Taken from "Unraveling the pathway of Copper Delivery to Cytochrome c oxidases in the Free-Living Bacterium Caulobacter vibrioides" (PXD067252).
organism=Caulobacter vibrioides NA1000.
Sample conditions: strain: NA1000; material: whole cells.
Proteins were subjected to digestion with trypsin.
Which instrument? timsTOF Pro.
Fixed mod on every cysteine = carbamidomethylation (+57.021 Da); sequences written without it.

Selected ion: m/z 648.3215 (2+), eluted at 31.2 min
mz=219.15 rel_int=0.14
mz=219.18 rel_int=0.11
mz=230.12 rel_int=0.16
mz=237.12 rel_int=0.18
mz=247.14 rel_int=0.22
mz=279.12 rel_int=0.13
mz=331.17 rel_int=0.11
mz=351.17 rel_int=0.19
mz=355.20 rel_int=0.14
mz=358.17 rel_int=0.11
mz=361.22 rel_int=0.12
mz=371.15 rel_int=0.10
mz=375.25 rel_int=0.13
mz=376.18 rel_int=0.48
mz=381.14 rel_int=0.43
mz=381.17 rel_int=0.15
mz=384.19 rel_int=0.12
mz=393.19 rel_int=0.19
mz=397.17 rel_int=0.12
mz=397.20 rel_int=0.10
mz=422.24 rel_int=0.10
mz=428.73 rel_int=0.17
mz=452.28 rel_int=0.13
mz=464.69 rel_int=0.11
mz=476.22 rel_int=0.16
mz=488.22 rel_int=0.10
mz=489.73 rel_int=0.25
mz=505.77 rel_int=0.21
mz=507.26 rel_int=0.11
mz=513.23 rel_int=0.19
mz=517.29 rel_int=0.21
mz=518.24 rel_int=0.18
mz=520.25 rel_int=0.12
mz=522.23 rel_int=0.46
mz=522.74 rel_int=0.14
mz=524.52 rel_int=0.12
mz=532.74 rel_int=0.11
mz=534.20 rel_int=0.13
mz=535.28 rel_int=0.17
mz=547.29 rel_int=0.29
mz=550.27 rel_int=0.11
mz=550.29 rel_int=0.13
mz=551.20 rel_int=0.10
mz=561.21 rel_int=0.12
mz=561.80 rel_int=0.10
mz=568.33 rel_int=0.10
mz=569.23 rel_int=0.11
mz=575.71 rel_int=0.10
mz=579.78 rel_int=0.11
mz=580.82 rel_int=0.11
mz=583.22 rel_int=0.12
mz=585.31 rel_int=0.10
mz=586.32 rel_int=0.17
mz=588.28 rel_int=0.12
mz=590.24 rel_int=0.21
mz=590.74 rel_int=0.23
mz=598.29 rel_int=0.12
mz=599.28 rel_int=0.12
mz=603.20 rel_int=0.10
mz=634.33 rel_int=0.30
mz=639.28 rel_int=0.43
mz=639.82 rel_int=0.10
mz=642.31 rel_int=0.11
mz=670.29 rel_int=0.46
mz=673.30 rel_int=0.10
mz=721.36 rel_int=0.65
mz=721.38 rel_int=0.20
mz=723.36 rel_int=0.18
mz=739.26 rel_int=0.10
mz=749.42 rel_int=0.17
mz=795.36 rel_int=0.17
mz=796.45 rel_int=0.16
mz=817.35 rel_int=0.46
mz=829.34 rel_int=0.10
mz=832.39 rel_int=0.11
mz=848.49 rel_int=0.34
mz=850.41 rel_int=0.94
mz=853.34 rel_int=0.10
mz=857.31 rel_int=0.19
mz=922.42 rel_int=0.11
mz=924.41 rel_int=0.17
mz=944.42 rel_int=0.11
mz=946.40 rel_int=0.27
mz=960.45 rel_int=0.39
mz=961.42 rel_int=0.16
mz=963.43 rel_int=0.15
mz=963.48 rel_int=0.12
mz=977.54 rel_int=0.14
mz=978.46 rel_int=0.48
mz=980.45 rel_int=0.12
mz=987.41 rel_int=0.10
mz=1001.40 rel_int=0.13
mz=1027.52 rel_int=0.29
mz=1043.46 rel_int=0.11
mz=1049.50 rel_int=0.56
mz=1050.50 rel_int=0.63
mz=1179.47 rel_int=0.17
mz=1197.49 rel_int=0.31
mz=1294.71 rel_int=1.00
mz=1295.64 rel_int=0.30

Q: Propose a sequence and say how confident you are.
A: VFAQESSWSVR [almost certain]

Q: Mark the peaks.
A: {"b2": 247.14, "y3": 361.22, "y8^2": 489.73, "y4": 547.29, "y5": 634.33, "y6": 721.36, "y7-18": 832.39, "y7": 850.41, "y8-18": 960.45, "y8-17": 961.42, "y8": 978.46, "y9": 1049.50, "y9+i": 1050.50, "parent": 1295.64}

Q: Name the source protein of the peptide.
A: Uncharacterized protein (CCNA_01779, A0A0H3C8T3), residues 49 to 59.